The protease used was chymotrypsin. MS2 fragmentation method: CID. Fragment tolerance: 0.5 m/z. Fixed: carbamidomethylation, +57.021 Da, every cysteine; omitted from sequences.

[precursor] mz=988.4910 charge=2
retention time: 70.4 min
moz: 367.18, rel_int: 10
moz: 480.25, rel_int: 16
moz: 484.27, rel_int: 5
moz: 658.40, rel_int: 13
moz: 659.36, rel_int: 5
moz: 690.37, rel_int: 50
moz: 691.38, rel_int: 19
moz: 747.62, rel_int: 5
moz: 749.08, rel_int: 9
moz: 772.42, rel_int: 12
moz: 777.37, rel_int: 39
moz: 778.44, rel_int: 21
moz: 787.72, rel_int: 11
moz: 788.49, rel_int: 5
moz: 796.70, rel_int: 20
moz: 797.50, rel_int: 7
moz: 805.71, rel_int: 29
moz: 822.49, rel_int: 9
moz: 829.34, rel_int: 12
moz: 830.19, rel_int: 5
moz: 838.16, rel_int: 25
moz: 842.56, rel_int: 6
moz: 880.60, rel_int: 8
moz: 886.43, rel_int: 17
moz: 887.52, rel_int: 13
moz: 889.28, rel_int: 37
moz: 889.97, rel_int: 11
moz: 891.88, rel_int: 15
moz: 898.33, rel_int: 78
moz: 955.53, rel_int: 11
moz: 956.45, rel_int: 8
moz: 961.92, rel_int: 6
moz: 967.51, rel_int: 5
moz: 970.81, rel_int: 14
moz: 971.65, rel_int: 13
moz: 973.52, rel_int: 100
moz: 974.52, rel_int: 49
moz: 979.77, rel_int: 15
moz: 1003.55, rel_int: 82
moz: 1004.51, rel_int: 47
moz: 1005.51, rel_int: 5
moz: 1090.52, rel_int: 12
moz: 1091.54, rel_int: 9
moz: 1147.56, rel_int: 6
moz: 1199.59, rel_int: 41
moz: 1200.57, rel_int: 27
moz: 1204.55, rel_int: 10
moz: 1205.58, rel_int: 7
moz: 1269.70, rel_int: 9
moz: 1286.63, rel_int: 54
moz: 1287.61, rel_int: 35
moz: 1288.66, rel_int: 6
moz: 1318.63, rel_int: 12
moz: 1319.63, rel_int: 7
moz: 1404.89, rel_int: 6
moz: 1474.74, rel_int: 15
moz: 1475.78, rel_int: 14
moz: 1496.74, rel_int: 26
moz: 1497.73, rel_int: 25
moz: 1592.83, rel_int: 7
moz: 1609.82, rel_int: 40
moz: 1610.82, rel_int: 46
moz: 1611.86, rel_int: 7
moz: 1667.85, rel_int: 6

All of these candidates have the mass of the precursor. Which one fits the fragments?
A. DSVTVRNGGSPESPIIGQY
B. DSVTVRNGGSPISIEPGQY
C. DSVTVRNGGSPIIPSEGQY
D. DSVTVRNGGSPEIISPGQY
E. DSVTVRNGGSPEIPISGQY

Candidate A, DSVTVRNGGSPESPIIGQY. b and y ion matches: 24 for A, 18 for B, 18 for C, 20 for D and 20 for E.

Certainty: 0.99
Fragment annotation: {"367.18": "y3+", "480.25": "y4+", "690.37": "y6+", "777.37": "y7+", "1003.55": "y9+", "1090.52": "y10+", "1147.56": "y11+", "1204.55": "y12+", "1318.63": "y13+", "1474.74": "y14+", "787.72": "y15++", "838.16": "y16++", "658.40": "b6+", "772.42": "b7+", "829.34": "b8+", "886.43": "b9+", "973.52": "b10+", "1199.59": "b12+", "1286.63": "b13+", "1496.74": "b15+", "749.08": "b15++", "1609.82": "b16+", "805.71": "b16++", "484.27": "b5-H2O+", "955.53": "b10-H2O+", "1592.83": "b16-NH3+", "979.77": "precursor-H2O++", "659.36": "b6+ iso1", "691.38": "y6+ iso1", "778.44": "y7+ iso1", "830.19": "b8+ iso1", "974.52": "b10+ iso1", "1004.51": "y9+ iso1", "1091.54": "y10+ iso1", "1200.57": "b12+ iso1", "1205.58": "y12+ iso1", "1287.61": "b13+ iso1", "1319.63": "y13+ iso1", "1475.78": "y14+ iso1", "1497.73": "b15+ iso1", "1610.82": "b16+ iso1"}